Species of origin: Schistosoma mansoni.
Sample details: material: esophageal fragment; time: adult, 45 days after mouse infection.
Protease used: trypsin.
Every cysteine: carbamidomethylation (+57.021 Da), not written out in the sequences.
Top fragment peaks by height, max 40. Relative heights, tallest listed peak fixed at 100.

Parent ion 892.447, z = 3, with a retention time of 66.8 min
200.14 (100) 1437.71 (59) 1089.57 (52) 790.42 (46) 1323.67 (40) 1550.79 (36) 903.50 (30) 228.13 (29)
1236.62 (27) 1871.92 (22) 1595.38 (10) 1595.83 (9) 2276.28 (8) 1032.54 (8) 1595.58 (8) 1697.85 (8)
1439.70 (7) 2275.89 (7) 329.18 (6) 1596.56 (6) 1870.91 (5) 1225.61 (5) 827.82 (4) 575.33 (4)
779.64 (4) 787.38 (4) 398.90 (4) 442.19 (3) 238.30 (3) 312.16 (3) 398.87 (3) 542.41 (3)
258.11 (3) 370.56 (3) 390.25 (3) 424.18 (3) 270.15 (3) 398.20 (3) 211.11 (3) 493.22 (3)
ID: NITSSTTVSSFLNSFGEIGSAGQSKR
Certainty: 0.99
Elemental formula: C113H183N33O42; Monoisotopic mass: 2674.3198 Da; Share of listed intensity explained: 83%; Bonds covered: 14 of 25; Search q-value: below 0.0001; Source protein: Striatin, putative (A0A3Q0KRZ7); Taxon: Schistosoma mansoni
Peak identities: {"200.14": "a2", "211.11": "b2-NH3", "228.13": "b2", "312.16": "b3-NH3", "329.18": "b3", "390.25": "y3", "398.20": "b4-H2O", "575.33": "y5", "787.38": "b8-NH3", "790.42": "y8", "903.50": "y9", "1032.54": "y10", "1089.57": "y11", "1236.62": "y12", "1323.67": "y13", "1437.71": "y14", "1439.70": "b14", "1550.79": "y15", "1697.85": "y16", "1871.92": "y18"}